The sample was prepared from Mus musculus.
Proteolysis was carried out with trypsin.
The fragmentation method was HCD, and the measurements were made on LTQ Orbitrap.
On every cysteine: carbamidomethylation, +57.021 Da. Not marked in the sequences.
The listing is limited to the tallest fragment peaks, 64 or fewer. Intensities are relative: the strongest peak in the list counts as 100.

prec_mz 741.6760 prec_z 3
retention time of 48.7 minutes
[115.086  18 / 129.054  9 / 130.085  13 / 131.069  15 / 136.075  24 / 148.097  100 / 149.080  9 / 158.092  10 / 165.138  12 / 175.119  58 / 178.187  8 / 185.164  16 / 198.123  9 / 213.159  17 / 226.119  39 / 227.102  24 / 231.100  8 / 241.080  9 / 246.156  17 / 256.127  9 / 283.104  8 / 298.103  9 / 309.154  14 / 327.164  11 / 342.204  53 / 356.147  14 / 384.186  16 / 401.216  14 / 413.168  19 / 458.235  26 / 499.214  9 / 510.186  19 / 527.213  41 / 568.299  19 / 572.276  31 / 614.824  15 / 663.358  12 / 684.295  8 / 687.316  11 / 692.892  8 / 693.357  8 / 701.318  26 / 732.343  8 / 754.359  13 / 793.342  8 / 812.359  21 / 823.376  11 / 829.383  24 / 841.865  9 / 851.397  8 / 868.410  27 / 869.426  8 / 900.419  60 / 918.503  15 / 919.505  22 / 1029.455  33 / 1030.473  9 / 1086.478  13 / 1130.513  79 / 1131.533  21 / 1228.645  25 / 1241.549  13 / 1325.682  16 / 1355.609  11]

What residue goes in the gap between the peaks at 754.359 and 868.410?
The step is 114.051; asparagine (N) has residue mass 114.043 and matches it.

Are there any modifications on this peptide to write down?
Yes. Present: dimethylation on the N-terminus.

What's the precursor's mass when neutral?
In daltons, 2222.006, from (m/z − 1.00728) × 3.

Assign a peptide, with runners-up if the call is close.
[Dimethyl]-ALEPEEGNPQTEAQENGPER
Conf.: 0.90

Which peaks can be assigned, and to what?
y(1)-NH3	158.092
y(1)	175.119
a(2)	185.164
internal PQ-CO	198.123
b(2)	213.159
internal PQ	226.119
internal EP	227.102
internal TE	231.100
internal PQT-H2O	309.154
internal PQT	327.164
b(3)	342.204
internal EPE	356.147
y(3)-NH3	384.186
y(3)	401.216
internal PEEG	413.168
y(4)	458.235
internal PEEGN	527.213
b(5)	568.299
y(5)	572.276
y(6)-NH3	684.295
y(6)	701.318
b(7)	754.359
y(7)-NH3	812.359
y(7)	829.383
b(8)	868.410
y(8)	900.419
y(9)	1029.455
y(10)	1130.513
y(11)-NH3	1241.549
y(12)	1355.609

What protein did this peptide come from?
17S U2 SnRNP complex component HTATSF1 (Htatsf1, Q8BGC0), residues 481 to 500.